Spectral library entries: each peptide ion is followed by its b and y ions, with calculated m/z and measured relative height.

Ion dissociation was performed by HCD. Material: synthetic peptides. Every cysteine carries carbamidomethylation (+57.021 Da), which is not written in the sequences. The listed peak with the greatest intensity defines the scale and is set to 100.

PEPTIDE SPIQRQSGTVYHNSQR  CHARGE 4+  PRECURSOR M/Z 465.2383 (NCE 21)
185.09 12 b2+
291.67 3 b5++
298.18 3 b3+
321.16 3 y5++
355.70 4 b6++
390.21 4 y3+
399.22 3 b7++
402.69 1 y6++
452.23 9 y7++
478.24 9 y12+++
490.25 2 b13+++
504.25 10 y4+
520.93 44 y13+++
527.79 1 b10++
531.26 7 y9++
558.62 100 y14+++
561.94 3 b15+++
574.78 7 y10++
590.97 23 y15+++
641.31 3 y5+

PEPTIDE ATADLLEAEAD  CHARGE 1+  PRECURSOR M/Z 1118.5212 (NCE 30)
173.09 22 b2+
359.16 93 b4+
472.24 100 b5+
585.32 74 b6+
714.37 55 b7+
785.40 44 b8+
914.45 27 b9+

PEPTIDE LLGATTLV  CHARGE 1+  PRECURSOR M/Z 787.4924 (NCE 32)
118.09 7 y1+
227.18 63 b2+
231.17 63 y2+
284.20 100 b3+
332.22 11 y3+
355.23 49 b4+
433.27 11 y4+
456.28 49 b5+
557.33 67 b6+
670.41 32 b7+

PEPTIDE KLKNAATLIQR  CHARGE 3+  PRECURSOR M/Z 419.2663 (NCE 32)
175.12 23 y1+
208.63 3 y3++
242.19 5 b2+
265.18 3 y4++
278.18 5 b5++
303.18 43 y2+
313.70 2 b6++
315.70 1 y5++
364.23 1 b7++
370.28 2 b3+
416.26 100 y3+
484.32 2 b4+
507.81 2 y9++
529.35 59 y4+
555.36 10 b5+
564.35 1 y10++
626.40 6 b6+
630.39 68 y5+
701.43 8 y6+
727.45 6 b7+
772.47 3 y7+
840.53 2 b8+
886.51 5 y8+

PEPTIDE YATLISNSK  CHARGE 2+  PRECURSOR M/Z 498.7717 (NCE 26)
147.11 1 y1+
234.14 3 y2+
235.11 48 b2+
331.20 2 y6++
336.16 19 b3+
348.19 5 y3+
381.72 5 y7++
435.22 35 y4+
449.24 4 b4+
548.30 67 y5+
562.32 1 b5+
661.39 36 y6+
762.44 100 y7+
833.47 24 y8+

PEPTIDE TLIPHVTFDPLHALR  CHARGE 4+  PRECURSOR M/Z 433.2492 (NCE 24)
175.12 2 y1+
215.14 49 b2+
248.65 22 y4++
281.67 5 b5++
288.20 2 y2+
305.20 1 y5++
328.22 3 b3+
331.21 2 b6++
353.72 62 y6++
359.24 9 y3+
411.24 3 y7++
435.91 62 y11+++
468.26 100 y12+++
484.77 4 y8++
496.30 11 y4+
505.95 84 y13+++
512.78 2 b9++
535.29 10 y9++
543.65 11 y14+++
562.33 1 b5+
584.83 7 y10++
653.36 5 y11++
701.88 7 y12++
706.44 2 y6+

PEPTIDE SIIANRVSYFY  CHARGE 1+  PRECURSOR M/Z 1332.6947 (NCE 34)
201.12 70 b2+
314.21 88 b3+
329.15 21 y2+
385.24 37 b4+
499.29 15 b5+
655.39 100 b6+
754.46 19 b7+
834.41 25 y6+
841.49 17 b8+
948.46 14 y7+
1004.55 21 b9+
1019.49 15 y8+
1132.58 7 y9+
1151.62 42 b10+